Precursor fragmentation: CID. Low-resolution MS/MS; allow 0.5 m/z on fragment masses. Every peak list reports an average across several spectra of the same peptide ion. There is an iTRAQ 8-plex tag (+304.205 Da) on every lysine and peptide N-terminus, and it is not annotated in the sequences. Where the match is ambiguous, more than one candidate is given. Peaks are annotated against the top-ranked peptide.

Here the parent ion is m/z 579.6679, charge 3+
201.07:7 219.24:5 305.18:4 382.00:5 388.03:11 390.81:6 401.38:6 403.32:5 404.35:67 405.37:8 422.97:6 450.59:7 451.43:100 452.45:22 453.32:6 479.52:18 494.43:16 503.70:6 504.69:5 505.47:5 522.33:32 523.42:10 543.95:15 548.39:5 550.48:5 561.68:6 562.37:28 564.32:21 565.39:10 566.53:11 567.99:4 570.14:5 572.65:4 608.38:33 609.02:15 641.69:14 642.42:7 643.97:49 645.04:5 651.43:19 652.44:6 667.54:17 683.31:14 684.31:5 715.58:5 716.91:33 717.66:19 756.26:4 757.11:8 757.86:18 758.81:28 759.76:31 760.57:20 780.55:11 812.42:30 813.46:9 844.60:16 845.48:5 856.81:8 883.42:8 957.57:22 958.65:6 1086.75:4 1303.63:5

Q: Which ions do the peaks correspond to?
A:
451.43 y1
522.33 y2
651.43 y3
780.55 y4
390.81 y4++
667.54 y9++
404.35 b1
844.60 b5
422.97 b5++
957.57 b6
479.52 b6++
1086.75 b7
543.95 b7++
608.38 b8++
643.97 b9++
505.47 y2-NH3
405.37 b1 isotope
452.45 y1 isotope
523.42 y2 isotope
652.44 y3 isotope
845.48 b5 isotope
958.65 b6 isotope

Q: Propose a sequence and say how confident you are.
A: {"VPDDLLEEAK": "near certain, 99%"}

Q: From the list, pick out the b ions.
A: b1, b5, b6, b7, b8 and b9.

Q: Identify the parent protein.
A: Proteasome subunit alpha type-3 (PAG1, O23715), residues 227 to 236.

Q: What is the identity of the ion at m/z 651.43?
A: mz=651.43; ion=y3; description=the last 3 residues (EAK), charge 1+